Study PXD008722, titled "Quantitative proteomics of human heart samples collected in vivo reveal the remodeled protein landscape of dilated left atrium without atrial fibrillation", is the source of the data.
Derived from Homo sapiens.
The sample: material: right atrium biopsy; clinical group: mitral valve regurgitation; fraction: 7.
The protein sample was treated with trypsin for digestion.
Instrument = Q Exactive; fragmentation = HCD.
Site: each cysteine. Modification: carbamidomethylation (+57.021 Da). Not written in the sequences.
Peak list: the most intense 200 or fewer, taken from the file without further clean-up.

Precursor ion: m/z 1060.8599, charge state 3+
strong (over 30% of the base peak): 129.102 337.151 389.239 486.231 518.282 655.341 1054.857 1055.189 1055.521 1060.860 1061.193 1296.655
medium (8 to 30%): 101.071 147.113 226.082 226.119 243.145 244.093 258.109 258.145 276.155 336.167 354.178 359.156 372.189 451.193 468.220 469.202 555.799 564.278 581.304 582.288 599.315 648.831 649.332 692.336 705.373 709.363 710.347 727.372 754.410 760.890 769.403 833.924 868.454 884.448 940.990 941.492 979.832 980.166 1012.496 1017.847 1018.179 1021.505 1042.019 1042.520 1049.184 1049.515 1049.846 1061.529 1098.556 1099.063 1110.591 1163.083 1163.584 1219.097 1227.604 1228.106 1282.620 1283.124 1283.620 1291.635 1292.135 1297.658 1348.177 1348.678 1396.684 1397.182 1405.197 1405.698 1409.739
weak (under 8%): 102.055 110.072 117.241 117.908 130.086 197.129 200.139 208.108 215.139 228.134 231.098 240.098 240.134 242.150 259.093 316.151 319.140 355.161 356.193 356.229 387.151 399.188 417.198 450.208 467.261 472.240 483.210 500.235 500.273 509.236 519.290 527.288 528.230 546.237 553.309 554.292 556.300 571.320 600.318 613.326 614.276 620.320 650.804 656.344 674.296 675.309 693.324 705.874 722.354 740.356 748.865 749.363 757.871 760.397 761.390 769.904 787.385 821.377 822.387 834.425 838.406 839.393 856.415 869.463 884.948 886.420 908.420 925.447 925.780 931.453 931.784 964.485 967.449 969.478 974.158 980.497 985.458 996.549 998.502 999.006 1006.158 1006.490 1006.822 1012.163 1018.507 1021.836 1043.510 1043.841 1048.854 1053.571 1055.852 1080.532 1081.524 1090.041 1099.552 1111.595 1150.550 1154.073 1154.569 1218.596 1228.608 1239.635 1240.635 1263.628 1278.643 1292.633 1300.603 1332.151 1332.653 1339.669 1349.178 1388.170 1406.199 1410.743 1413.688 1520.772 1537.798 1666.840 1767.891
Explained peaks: 147.113: y1+ +K | 276.155: y2+ +E | 389.239: y3+ +L | 518.282: y4+ +E | 655.341: y5+ +H | 754.410: y6+ +V | 868.454: y7+ +N | 996.549: y8+ +K | 1053.571: y9+ +G | 527.288: y9++ | 1110.591: y10+ +G | 555.799: y10++ | 1239.635: y11+ +E | 620.320: y11++ | 1296.655: y12+ +G | 648.831: y12++ | 1409.739: y13+ +L | 705.373: y13++ | 1537.798: y14+ +Q | 769.403: y14++ | 1666.840: y15+ +E | 833.924: y15++ | 1767.891: y16+ +T | 884.448: y16++ | 940.990: y17++ +L | 998.502: y18++ +D | 1042.019: y19++ +S | 1163.083: y21++ +EI | 1227.604: y22++ +E | 1291.635: y23++ +Q | 1348.177: y24++ +L | 1405.197: y25++ +N | 979.832: y26+++ +K | 1017.847: y27+++ +N | 244.093: b2+ +EN | 372.189: b3+ +K | 486.231: b4+ +N | 599.315: b5+ +L | 727.372: b6+ +Q | 856.415: b7+ +E | 985.458: b8+ +E | 1300.603: b11+ +ISD | 650.804: b11++ | 1413.688: b12+ +L | 757.871: b13++ +T | 886.420: b15++ +EQ | 1263.628: b23++ | 1332.151: b24++ +H | 1396.684: b25++ +E | 129.102: y1-H2O+ | 130.086: y1-NH3+ | 258.145: y2-H2O+ | 500.273: y4-H2O+ | 1278.643: y12-H2O+ | 1520.772: y14-NH3+ | 760.397: y14-H2O++ | 760.890: y14-NH3++ | 1090.041: y20-NH3++ | 1154.073: y21-H2O++ | 1218.596: y22-H2O++ | 1282.620: y23-H2O++ | 1283.124: y23-NH3++ | 1339.669: y24-NH3++ | 226.082: b2-H2O+ | 354.178: b3-H2O+ | 355.161: b3-NH3+ | 468.220: b4-H2O+ | 469.202: b4-NH3+ | 581.304: b5-H2O+ | 582.288: b5-NH3+ | 709.363: b6-H2O+ | 710.347: b6-NH3+ | 838.406: b7-H2O+ | 839.393: b7-NH3+ | 967.449: b8-H2O+ | 1080.532: b9-H2O+ | 748.865: b13-H2O++ | 1388.170: b25-NH3++ | 102.055: a1+ | 571.320: a5+ | 1054.857: prec-H2O+++ | 1060.860: prec+++ | 197.129: internal-LT-H2O | 200.139: internal-NL-CO | 215.139: internal-LT | 228.134: internal-NL | 231.098: internal-TE | 240.098: internal-QE-H2O | 242.150: internal-LQ | 243.145: internal-NK | 258.109: internal-QE | 259.093: internal-EE | 316.151: internal-ISD | 356.193: internal-NLQ | 356.229: internal-KNL | 359.156: internal-TEQ | 387.151: internal-QEE | 417.198: internal-SDLT | 472.240: internal-LTEQ | 500.235: internal-LQEE | 509.236: internal-HELE | 101.071: imm(Q) | 110.072: imm(H) | 519.290: y4+ isotope | 556.300: y10++ isotope | 600.318: b5+ isotope | 649.332: y12++ isotope | 656.344: y5+ isotope | 705.874: y13++ isotope | 749.363: b13-H2O++ isotope | 761.390: y14-NH3++ isotope | 769.904: y14++ isotope | 834.425: y15++ isotope | 869.463: y7+ isotope | 884.948: y16++ isotope | 941.492: y17++ isotope | 980.166: y26+++ isotope | 980.497: y26+++ 2nd isotope | 999.006: y18++ isotope | 1018.179: y27+++ isotope | 1018.507: y27+++ 2nd isotope | 1042.520: y19++ isotope | 1055.189: prec-H2O+++ isotope | 1055.521: prec-H2O+++ 2nd isotope | 1055.852: prec-H2O+++ 3rd isotope | 1061.193: prec+++ isotope | 1061.529: prec+++ 2nd isotope | 1111.595: y10+ isotope | 1154.569: y21-H2O++ isotope | 1163.584: y21++ isotope | 1219.097: y22-H2O++ isotope | 1228.106: y22++ isotope | 1228.608: y22++ 2nd isotope | 1240.635: y11+ isotope | 1283.620: y23-NH3++ isotope | 1292.135: y23++ isotope | 1292.633: y23++ 2nd isotope | 1297.658: y12+ isotope | 1332.653: b24++ isotope | 1348.678: y24++ isotope | 1349.178: y24++ 2nd isotope | 1397.182: b25++ isotope | 1405.698: y25++ isotope | 1406.199: y25++ 2nd isotope | 1410.743: y13+ isotope
Putative peptide: ENKNLQEEISDLTEQLGEGGKNVHELEK (prob. 99%)
PTMs: none | Elemental formula: C133H218N38O52 | Calculated monoisotopic mass: 3179.5582 Da | Precursor error: -0.1 ppm | Share of listed intensity explained: 83% | Cleavages seen: 27 of 27 | Protein: Myosin-6 (MYH6, P13533) | Precursor neutral mass: 3179.558 Da | Order not shown by the fragments: none